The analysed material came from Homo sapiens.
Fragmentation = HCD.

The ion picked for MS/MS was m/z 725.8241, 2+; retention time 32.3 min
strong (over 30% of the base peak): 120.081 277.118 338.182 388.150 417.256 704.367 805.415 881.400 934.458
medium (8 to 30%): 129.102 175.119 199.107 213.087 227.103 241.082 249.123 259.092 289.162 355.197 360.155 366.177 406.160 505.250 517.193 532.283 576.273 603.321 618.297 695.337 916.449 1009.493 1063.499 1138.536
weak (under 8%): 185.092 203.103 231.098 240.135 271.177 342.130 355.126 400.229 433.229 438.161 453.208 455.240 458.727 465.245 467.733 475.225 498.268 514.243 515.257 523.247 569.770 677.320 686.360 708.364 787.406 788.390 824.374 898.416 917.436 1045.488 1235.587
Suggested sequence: (pyro)-QEFEETTADNRK (99%)
Modifications: cyclisation to pyroglutamate on the N-terminus; Bonds covered: 8 of 11; Protein's organism: Homo sapiens
What each peak is: 417.256 (y3+) | 532.283 (y4+) | 603.321 (y5+) | 704.367 (y6+) | 805.415 (y7+) | 934.458 (y8+) | 467.733 (y8++) | 1063.499 (y9+) | 241.082 (b2+) | 388.150 (b3+) | 517.193 (b4+) | 129.102 (y1-H2O+) | 400.229 (y3-NH3+) | 515.257 (y4-NH3+) | 686.360 (y6-H2O+) | 787.406 (y7-H2O+) | 788.390 (y7-NH3+) | 916.449 (y8-H2O+) | 917.436 (y8-NH3+) | 458.727 (y8-H2O++) | 1045.488 (y9-H2O+) | 523.247 (y9-H2O++) | 213.087 (a2+) | 360.155 (a3+) | 185.092 (internal TT-H2O) | 203.103 (internal TT) | 231.098 (internal ET) | 249.123 (internal EF-CO) | 259.092 (internal EE) | 277.118 (internal EF) | 406.160 (internal EFE) | 120.081 (imm. F)